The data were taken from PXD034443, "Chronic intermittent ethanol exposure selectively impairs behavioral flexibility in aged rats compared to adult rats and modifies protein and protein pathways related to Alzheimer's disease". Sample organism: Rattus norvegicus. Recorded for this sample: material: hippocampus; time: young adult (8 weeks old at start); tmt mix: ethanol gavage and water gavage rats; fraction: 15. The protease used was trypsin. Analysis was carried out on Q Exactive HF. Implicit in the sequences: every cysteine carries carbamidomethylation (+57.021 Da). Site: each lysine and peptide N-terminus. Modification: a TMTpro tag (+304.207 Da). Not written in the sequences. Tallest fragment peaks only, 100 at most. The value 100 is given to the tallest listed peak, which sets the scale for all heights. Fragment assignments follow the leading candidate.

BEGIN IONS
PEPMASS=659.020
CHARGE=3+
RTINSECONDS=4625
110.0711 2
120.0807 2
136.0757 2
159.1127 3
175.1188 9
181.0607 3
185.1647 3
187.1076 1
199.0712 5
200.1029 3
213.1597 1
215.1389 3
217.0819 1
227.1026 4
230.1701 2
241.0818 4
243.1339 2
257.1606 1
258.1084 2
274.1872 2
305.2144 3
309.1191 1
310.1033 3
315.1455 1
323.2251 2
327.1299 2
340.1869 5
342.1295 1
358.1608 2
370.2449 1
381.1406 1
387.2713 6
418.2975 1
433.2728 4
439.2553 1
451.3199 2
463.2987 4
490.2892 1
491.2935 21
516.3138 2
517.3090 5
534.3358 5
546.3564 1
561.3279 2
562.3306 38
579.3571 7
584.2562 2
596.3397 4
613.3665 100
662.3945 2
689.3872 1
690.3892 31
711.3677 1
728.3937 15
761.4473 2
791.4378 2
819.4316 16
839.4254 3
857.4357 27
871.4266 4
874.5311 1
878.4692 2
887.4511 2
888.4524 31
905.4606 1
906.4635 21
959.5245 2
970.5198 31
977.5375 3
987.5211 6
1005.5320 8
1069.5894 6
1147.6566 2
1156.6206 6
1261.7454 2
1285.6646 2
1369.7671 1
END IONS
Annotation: 175.1188 y1 +R | 274.1872 y2 +V | 387.2713 y3 +L | 516.3138 y4 +E | 613.3665 y5 +P | 728.3937 y6 +D | 857.4357 y7 +E | 970.5198 y8 +I | 1069.5894 y9 +V | 1156.6206 y10 +S | 1285.6646 y11 +E | 491.2935 b1 +W | 562.3306 b2 +A | 690.3892 b3 +Q | 819.4316 b4 +E | 906.4635 b5 +S | 1005.5320 b6 +V | 257.1606 y2-NH3 | 370.2449 y3-NH3 | 596.3397 y5-NH3 | 711.3677 y6-NH3 | 839.4254 y7-H2O | 888.4524 b5-H2O | 987.5211 b6-H2O | 463.2987 a1 | 534.3358 a2 | 662.3945 a3 | 791.4378 a4 | 878.4692 a5 | 977.5375 a6 | 159.1127 internal SV-CO | 185.1647 internal VI-CO | 187.1076 internal SV | 199.0712 internal ES-H2O | 200.1029 internal AQ | 213.1597 internal VI | 215.1389 internal IE-CO | 217.0819 internal ES | 227.1026 internal PE | 243.1339 internal IE | 258.1084 internal QE | 340.1869 internal PEL | 342.1295 internal EDP | 358.1608 internal IED | 439.2553 internal PELV | 305.2144 cleaved tag
Possible sequences:
1. WAQESVIEDPELVR, near certain
Modifications: only the fixed ones | Elemental formula: C82[13C]7H140N20[15N]2O28 | Calculated mass: 1974.0383 Da | Bonds covered: 13 of 13 | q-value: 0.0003 | Measured neutral mass: 1974.038 Da